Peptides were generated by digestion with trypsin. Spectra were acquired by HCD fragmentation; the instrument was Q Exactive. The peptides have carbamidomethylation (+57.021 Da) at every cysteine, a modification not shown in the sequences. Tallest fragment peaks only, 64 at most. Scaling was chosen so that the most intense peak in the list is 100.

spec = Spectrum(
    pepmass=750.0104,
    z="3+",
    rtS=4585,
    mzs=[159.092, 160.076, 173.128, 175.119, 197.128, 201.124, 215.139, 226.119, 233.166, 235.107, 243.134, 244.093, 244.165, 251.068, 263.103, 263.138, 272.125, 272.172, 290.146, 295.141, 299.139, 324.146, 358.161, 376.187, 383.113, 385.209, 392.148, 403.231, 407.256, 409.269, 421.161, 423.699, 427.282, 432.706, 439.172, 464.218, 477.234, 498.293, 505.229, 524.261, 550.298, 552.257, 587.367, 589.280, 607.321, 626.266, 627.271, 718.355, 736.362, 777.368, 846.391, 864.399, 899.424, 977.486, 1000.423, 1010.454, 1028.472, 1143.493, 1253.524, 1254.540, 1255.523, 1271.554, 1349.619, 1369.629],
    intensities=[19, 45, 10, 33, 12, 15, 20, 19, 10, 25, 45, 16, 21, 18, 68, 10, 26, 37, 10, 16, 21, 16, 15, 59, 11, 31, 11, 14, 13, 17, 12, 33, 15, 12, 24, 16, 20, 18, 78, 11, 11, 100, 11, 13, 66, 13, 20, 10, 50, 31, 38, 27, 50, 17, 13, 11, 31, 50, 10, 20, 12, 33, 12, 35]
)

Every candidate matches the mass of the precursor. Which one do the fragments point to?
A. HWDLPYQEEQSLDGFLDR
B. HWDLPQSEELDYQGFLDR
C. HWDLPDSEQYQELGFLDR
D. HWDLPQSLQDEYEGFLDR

D. Series b and y, matched ions: 8 for A, 11 for B, 10 for C and 18 for D.

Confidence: high
Marked peaks:
y1 175.12
y2 290.15
y3 403.23
y4 550.30
y5 607.32
y6 736.36
y7 899.42
y8 1028.47
y9 1143.49
y10 1271.55
b2 324.15
b3 439.17
b4 552.26
b6 777.37
b7 864.40
b7^2 432.71
b8 977.49
b11 1349.62
y6-H2O 718.36
y8-H2O 1010.45
y10-NH3 1254.54
y10-H2O^2 627.27
b3-H2O 421.16
b7-H2O 846.39
b7-H2O^2 423.70
a4 524.26
internal SL-CO 173.13
internal SL 201.12
internal PQ 226.12
internal QD 244.09
internal FLD 376.19
W immonium 159.09